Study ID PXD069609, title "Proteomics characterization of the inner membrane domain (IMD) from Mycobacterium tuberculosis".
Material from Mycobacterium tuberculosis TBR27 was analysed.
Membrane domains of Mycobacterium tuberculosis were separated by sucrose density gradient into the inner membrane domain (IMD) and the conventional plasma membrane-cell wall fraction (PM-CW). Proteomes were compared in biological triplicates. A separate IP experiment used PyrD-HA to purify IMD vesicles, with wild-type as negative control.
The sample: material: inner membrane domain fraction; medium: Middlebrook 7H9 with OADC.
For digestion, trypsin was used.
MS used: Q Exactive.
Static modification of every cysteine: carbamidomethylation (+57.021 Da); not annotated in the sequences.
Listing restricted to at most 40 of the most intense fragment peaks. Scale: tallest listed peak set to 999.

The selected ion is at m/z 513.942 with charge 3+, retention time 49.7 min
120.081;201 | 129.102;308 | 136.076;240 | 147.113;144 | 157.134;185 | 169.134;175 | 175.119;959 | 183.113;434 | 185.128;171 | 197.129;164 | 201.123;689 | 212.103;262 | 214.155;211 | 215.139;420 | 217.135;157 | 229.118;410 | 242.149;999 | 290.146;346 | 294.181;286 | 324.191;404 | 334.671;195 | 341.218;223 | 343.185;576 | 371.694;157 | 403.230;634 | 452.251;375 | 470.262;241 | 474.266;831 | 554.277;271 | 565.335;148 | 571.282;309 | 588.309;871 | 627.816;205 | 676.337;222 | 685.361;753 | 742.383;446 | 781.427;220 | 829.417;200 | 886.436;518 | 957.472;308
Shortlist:
#1 EVLQIAGSGPNALDR [99%]
Elemental formula: C65H110N20O23
Monoisotopic mass: 1538.8053 Da
Bond coverage: 12 of 14
Taxon: Mycobacterium tuberculosis
Residues whose order the peaks leave open: E1-V2, L3-Q4
Fragment assignments:
175.119,y1
290.146,y2
403.230,y3
474.266,y4
588.309,y5
685.361,y6
343.185,y6^2+
742.383,y7
371.694,y7^2+
829.417,y8
886.436,y9
957.472,y10
229.118,b2
470.262,b4
571.282,y5-17
334.671,y6-17^2+
324.191,b3-18
452.251,b4-18
565.335,b5-18
201.123,a2
157.134,int(IA-28)
185.128,int(IA)
212.103,int(PN)
214.155,int(LQ-28)
242.149,int(LQ)
341.218,int(VLQ)